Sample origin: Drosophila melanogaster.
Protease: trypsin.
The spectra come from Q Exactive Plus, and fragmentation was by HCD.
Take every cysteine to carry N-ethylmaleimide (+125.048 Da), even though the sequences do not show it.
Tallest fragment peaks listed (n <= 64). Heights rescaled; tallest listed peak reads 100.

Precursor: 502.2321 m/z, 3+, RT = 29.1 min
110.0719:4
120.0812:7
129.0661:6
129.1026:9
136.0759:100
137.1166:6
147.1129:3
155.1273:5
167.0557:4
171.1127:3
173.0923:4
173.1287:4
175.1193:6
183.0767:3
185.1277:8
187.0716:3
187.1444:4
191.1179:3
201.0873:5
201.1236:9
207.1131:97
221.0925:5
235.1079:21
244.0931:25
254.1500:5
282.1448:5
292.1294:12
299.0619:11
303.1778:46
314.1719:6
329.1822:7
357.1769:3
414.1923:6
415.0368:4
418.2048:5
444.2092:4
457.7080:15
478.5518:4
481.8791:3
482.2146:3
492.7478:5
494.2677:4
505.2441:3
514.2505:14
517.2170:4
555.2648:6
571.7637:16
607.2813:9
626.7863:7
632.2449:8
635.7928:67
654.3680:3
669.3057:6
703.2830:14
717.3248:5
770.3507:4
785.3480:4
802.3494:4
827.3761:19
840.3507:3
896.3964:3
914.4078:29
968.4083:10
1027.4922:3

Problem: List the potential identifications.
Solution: AYGADLSGTNHDQR (very high, 99%)

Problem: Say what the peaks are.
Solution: 110.0719 (Imm-H); 129.0661 (int(GA)); 136.0759 (Imm-Y); 173.1287 (int(LS-CO)); 175.1193 (y1); 187.0716 (int(AD)); 201.1236 (int(LS)); 207.1131 (a2); 221.0925 (int(YG)); 235.1079 (b2); 244.0931 (int(DQ)); 292.1294 (b3); 303.1778 (y2); 357.1769 (int(GADL)); 414.1923 (y7²⁺); 418.2048 (y3); 457.7080 (y8²⁺); 478.5518 (y13³⁺); 505.2441 (y9-H2O²⁺); 514.2505 (y9²⁺); 555.2648 (y4); 571.7637 (y10²⁺); 607.2813 (y11²⁺); 626.7863 (y12-H2O²⁺); 635.7928 (y12²⁺); 669.3057 (y5); 717.3248 (y13²⁺); 770.3507 (y6); 827.3761 (y7); 896.3964 (y8-H2O); 914.4078 (y8); 1027.4922 (y9)
Further peaks fit a co-eluting peptide: EAVADCNR (2+), giving 201.0873 (b2); 517.2170 (y3); 632.2449 (y4); 703.2830 (y5); 802.3494 (y6)